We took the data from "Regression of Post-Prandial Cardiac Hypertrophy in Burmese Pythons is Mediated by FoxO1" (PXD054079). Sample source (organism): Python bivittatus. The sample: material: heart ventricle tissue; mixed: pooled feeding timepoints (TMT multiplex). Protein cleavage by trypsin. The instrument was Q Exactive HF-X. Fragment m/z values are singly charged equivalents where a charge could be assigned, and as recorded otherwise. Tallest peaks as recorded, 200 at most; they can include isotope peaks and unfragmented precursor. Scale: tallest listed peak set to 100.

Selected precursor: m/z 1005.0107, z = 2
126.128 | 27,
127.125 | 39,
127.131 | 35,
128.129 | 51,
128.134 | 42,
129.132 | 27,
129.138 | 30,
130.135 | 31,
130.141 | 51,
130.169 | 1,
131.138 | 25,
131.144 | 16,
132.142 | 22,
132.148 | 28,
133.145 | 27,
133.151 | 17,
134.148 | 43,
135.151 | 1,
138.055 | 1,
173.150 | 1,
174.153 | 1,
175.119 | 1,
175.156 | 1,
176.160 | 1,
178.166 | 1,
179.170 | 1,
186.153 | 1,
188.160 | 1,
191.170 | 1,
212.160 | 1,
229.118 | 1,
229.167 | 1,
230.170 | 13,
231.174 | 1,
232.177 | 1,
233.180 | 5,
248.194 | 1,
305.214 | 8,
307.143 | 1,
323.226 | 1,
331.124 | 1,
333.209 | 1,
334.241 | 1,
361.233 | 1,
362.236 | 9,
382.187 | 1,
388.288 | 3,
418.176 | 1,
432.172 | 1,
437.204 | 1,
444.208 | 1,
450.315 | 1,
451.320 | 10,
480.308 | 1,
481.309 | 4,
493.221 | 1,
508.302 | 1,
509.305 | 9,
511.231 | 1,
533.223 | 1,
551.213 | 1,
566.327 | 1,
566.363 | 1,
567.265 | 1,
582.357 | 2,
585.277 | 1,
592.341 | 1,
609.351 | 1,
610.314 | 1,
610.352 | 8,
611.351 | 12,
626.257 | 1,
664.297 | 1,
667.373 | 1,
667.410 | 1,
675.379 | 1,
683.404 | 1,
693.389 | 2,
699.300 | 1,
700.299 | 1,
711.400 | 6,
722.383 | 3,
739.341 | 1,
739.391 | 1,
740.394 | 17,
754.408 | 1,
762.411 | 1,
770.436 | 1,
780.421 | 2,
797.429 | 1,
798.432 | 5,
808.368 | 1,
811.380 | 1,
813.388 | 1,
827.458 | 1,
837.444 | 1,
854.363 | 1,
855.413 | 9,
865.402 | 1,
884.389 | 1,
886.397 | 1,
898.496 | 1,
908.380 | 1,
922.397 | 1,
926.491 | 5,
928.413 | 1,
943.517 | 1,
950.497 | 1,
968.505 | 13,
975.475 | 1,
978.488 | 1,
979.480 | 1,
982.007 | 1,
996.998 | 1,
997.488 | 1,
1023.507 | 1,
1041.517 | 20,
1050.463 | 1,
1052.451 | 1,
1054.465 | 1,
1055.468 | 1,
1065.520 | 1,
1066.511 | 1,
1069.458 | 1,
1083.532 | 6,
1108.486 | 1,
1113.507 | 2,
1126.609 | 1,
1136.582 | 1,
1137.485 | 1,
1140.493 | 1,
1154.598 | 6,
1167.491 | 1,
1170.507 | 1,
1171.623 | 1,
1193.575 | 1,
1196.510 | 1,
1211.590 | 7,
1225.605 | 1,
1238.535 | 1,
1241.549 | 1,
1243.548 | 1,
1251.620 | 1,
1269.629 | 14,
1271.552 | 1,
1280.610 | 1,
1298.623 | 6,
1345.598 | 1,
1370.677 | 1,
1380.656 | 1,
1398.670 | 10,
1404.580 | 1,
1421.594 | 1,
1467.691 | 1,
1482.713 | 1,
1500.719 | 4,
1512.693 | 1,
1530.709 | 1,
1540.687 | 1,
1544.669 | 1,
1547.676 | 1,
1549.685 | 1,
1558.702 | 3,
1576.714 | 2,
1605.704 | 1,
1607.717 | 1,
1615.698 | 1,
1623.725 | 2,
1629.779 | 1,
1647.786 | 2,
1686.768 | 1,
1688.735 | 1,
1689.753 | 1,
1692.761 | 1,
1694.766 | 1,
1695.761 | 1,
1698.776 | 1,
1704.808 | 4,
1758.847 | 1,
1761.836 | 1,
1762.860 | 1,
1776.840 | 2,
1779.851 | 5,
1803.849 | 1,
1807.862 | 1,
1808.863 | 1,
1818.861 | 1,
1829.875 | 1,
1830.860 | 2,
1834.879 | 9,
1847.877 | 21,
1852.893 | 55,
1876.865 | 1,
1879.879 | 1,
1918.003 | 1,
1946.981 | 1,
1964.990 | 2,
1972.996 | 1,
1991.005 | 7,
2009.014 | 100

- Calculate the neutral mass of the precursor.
  2008.007 Da, where the mass equals 2 times (m/z − 1.00728).

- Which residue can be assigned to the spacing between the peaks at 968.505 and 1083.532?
  Delta = 115.027; match: aspartate (D) (residue mass 115.027).

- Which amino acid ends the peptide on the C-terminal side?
  K, lysine.

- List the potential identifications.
  [+304.2071]-GFTTSGADIDEC[+57.0215]K[+304.2071] - near certain

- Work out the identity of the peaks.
  2009.014: p | 130.141: reporter ion | 128.129: reporter ion | 134.148: reporter ion | 128.134: reporter ion | 127.125: reporter ion | 127.131: reporter ion | 130.135: reporter ion | 129.138: reporter ion | 132.148: reporter ion | 129.132: reporter ion | 126.128: reporter ion | 133.145: reporter ion | 131.138: reporter ion | 132.142: reporter ion | 1041.517: b8 | 740.394: y3 | 133.151: reporter ion | 131.144: reporter ion | 1269.629: b10 | 968.505: y5 | 611.351: y2 | 451.320: y1 | 1398.670: b11 | 509.305: b2 | 362.236: b1 | 855.413: y4 | 305.214: tag ion | 610.352: b3 | 1211.590: y8 | 1298.623: y9 | 711.400: b4 | 1154.598: b9 | 1083.532: y6 | 798.432: b5 | 926.491: b7 | 1500.719: y11 | 481.309: a2 | 722.383: y3-18 | 1558.702: b12 | 693.389: b4-18 | 1647.786: y12 | 780.421: b5-18 | 582.357: a3 | 898.496: a7 | 770.436: a5 | 683.404: a4 | 1530.709: a12 | 592.341: b3-18 | 1126.609: a9 | 1251.620: b10-18 | 1380.656: b11-18 | 837.444: b6-18 | 950.497: y5-18 | 1370.677: a11 | 334.241: a1 | 1023.507: b8-18 | 1540.687: b12-18 | 1482.713: y11-18 | 1065.520: y6-18 | 1280.610: y9-18 | 1136.582: b9-18 | 331.124: int. SGAD | 1629.779: y12-18 | 135.151: reporter ion | 1193.575: y8-18 | 229.118: int. DI | 437.204: int. FTTS

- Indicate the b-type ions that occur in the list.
  b1, b2, b3, b4, b5, b7, b8, b9, b10, b11 and b12.

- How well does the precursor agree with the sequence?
  A theoretical m/z of 1005.0107 puts the error at 0.0 ppm.

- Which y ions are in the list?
  y1, y2, y3, y4, y5, y6, y8, y9, y11 and y12.

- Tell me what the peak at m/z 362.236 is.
  m/z 362.236, ion b1, the first residue (G), charge 1+.